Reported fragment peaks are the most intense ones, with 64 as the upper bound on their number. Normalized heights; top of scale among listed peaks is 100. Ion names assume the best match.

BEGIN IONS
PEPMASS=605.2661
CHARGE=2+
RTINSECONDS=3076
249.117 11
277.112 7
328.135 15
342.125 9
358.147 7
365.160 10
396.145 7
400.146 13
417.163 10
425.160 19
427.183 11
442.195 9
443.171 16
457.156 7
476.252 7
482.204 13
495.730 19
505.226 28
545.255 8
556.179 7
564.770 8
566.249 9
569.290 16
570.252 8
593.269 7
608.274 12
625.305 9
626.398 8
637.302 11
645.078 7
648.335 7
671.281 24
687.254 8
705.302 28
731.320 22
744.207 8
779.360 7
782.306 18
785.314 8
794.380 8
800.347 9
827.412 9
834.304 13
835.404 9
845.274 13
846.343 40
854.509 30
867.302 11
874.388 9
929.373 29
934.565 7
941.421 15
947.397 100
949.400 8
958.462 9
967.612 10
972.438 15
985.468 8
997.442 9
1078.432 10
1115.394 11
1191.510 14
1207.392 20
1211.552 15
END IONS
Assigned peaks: [(705.302, "y6+"), (277.112, "b2+ +FE"), (505.226, "b4+ +LD"), (731.320, "b6+ +PE"), (846.343, "b7+ +D"), (947.397, "b8+ +T"), (1078.432, "b9+ +M"), (929.373, "b8-H2O+"), (249.117, "a2+"), (342.125, "DPE internal"), (443.171, "PEDT internal"), (457.156, "DPED internal")]
Peptide call: FELDPEDTML
Estimated confidence: high, 99%
Calculated mass: 1208.5271 Da
Precursor mass error: -7.8 ppm
Intensity explained: 35%
Bond coverage: 6 of 9
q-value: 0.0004

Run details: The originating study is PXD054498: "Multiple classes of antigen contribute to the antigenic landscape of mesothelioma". Origin (species): Homo sapiens. Conditions of this sample: material: pleural effusion cells; clinical group: epithelioid malignant pleural mesothelioma; extract: HLA class I peptides (W6/32 immunoprecipitation). The spectra come from peptides that were not subjected to protease digestion. Spectrometer: Bruker Daltonics timsTOF series.